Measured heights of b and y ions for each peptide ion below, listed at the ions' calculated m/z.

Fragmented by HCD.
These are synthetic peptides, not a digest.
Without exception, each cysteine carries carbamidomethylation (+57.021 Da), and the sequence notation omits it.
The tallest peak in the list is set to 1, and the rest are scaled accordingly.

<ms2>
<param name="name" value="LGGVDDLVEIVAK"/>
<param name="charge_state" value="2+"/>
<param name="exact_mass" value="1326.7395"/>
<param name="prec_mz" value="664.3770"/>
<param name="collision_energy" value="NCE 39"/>
<peakList>
<ion mass="147.113" height="0.22" ann="y1"/>
<ion mass="171.113" height="0.57" ann="b2"/>
<ion mass="218.150" height="0.47" ann="y2"/>
<ion mass="228.134" height="1.00" ann="b3"/>
<ion mass="317.218" height="0.43" ann="y3"/>
<ion mass="327.203" height="0.05" ann="b4"/>
<ion mass="430.302" height="0.27" ann="y4"/>
<ion mass="442.230" height="0.05" ann="b5"/>
<ion mass="557.257" height="0.09" ann="b6"/>
<ion mass="559.345" height="0.25" ann="y5"/>
<ion mass="658.413" height="0.20" ann="y6"/>
<ion mass="670.341" height="0.02" ann="b7"/>
<ion mass="771.497" height="0.09" ann="y7"/>
<ion mass="886.524" height="0.10" ann="y8"/>
<ion mass="898.452" height="0.04" ann="b9"/>
<ion mass="1001.551" height="0.23" ann="y9"/>
<ion mass="1100.620" height="0.02" ann="y10"/>
<ion mass="1157.641" height="0.03" ann="y11"/>
<ion mass="1214.663" height="0.09" ann="y12"/>
</peakList>
</ms2>

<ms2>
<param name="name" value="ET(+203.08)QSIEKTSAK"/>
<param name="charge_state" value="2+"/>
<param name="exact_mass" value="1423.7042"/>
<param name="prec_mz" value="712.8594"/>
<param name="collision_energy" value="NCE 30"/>
<peakList>
<ion mass="147.113" height="0.17" ann="y1"/>
<ion mass="305.182" height="0.11" ann="y3"/>
<ion mass="406.230" height="0.42" ann="y4"/>
<ion mass="534.325" height="0.68" ann="y5"/>
<ion mass="663.367" height="0.88" ann="y6"/>
<ion mass="776.451" height="0.25" ann="y7"/>
<ion mass="863.483" height="1.00" ann="y8"/>
<ion mass="991.542" height="0.47" ann="y9"/>
</peakList>
</ms2>

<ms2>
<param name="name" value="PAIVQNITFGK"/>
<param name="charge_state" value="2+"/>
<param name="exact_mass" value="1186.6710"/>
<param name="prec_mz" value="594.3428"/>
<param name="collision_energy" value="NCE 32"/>
<peakList>
<ion mass="147.113" height="0.06" ann="y1"/>
<ion mass="169.097" height="1.00" ann="b2"/>
<ion mass="204.134" height="0.18" ann="y2"/>
<ion mass="282.181" height="0.47" ann="b3"/>
<ion mass="351.203" height="0.20" ann="y3"/>
<ion mass="381.250" height="0.10" ann="b4"/>
<ion mass="452.250" height="0.29" ann="y4"/>
<ion mass="509.308" height="0.04" ann="b5"/>
<ion mass="565.334" height="0.09" ann="y5"/>
<ion mass="623.351" height="0.06" ann="b6"/>
<ion mass="679.377" height="0.20" ann="y6"/>
<ion mass="736.435" height="0.04" ann="b7"/>
<ion mass="807.436" height="0.32" ann="y7"/>
<ion mass="837.483" height="0.02" ann="b8"/>
<ion mass="906.504" height="0.52" ann="y8"/>
<ion mass="1019.588" height="0.33" ann="y9"/>
<ion mass="1090.625" height="0.21" ann="y10"/>
</peakList>
</ms2>

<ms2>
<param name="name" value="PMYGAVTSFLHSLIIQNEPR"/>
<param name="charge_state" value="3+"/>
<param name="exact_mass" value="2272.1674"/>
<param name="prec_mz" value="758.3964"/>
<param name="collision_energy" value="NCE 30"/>
<peakList>
<ion mass="175.119" height="0.06" ann="y1"/>
<ion mass="229.101" height="0.81" ann="b2"/>
<ion mass="272.172" height="0.36" ann="y2"/>
<ion mass="392.164" height="0.16" ann="b3"/>
<ion mass="515.257" height="0.04" ann="y4"/>
<ion mass="520.222" height="0.16" ann="b5"/>
<ion mass="602.795" height="0.04" ann="b11^2+"/>
<ion mass="603.833" height="0.18" ann="y10^2+"/>
<ion mass="643.316" height="0.21" ann="y5"/>
<ion mass="702.853" height="0.06" ann="b13^2+"/>
<ion mass="756.400" height="0.34" ann="y6"/>
<ion mass="759.395" height="0.46" ann="b14^2+"/>
<ion mass="827.949" height="0.21" ann="y14^2+"/>
<ion mass="869.484" height="0.34" ann="y7"/>
<ion mass="877.483" height="0.18" ann="y15^2+"/>
<ion mass="913.002" height="0.09" ann="y16^2+"/>
<ion mass="941.513" height="0.55" ann="y17^2+"/>
<ion mass="982.568" height="0.22" ann="y8"/>
<ion mass="1023.044" height="1.00" ann="y18^2+"/>
<ion mass="1069.600" height="0.46" ann="y9"/>
<ion mass="1088.565" height="0.27" ann="y19^2+"/>
<ion mass="1206.659" height="0.30" ann="y10"/>
<ion mass="1319.743" height="0.06" ann="y11"/>
</peakList>
</ms2>

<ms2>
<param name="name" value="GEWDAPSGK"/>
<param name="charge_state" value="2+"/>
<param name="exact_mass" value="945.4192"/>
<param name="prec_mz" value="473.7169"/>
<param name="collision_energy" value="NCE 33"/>
<peakList>
<ion mass="147.113" height="0.09" ann="y1"/>
<ion mass="187.071" height="0.38" ann="b2"/>
<ion mass="204.134" height="0.13" ann="y2"/>
<ion mass="291.166" height="0.12" ann="y3"/>
<ion mass="373.151" height="0.07" ann="b3"/>
<ion mass="380.685" height="0.08" ann="y7^2+"/>
<ion mass="388.219" height="1.00" ann="y4"/>
<ion mass="459.256" height="0.69" ann="y5"/>
<ion mass="488.178" height="0.01" ann="b4"/>
<ion mass="574.283" height="0.83" ann="y6"/>
<ion mass="760.362" height="0.62" ann="y7"/>
</peakList>
</ms2>

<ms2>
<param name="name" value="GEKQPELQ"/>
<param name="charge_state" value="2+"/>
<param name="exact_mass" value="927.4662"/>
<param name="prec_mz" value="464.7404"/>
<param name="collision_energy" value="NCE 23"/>
<peakList>
<ion mass="147.076" height="1.00" ann="y1"/>
<ion mass="187.071" height="0.19" ann="b2"/>
<ion mass="260.160" height="0.42" ann="y2"/>
<ion mass="315.166" height="0.06" ann="b3"/>
<ion mass="391.706" height="0.09" ann="b7^2+"/>
<ion mass="443.225" height="0.39" ann="b4"/>
<ion mass="486.256" height="0.47" ann="y4"/>
<ion mass="614.314" height="0.08" ann="y5"/>
<ion mass="669.320" height="0.39" ann="b6"/>
<ion mass="742.409" height="0.51" ann="y6"/>
<ion mass="782.404" height="0.64" ann="b7"/>
</peakList>
</ms2>

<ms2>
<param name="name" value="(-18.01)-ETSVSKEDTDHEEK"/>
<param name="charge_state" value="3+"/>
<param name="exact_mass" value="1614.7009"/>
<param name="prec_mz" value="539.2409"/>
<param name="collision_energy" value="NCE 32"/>
<peakList>
<ion mass="147.113" height="0.29" ann="y1"/>
<ion mass="213.087" height="0.11" ann="b2"/>
<ion mass="271.632" height="0.16" ann="y4^2+"/>
<ion mass="276.155" height="0.21" ann="y2"/>
<ion mass="329.146" height="0.15" ann="y5^2+"/>
<ion mass="379.669" height="0.22" ann="y6^2+"/>
<ion mass="405.198" height="0.08" ann="y3"/>
<ion mass="542.257" height="0.28" ann="y4"/>
<ion mass="565.752" height="0.25" ann="y9^2+"/>
<ion mass="609.268" height="1.00" ann="y10^2+"/>
<ion mass="657.284" height="0.30" ann="y5"/>
<ion mass="658.802" height="0.25" ann="y11^2+"/>
<ion mass="702.318" height="0.53" ann="y12^2+"/>
<ion mass="752.842" height="0.20" ann="y13^2+"/>
<ion mass="758.332" height="0.26" ann="y6"/>
<ion mass="858.384" height="0.27" ann="b8"/>
<ion mass="873.358" height="0.16" ann="y7"/>
<ion mass="1002.401" height="0.23" ann="y8"/>
</peakList>
</ms2>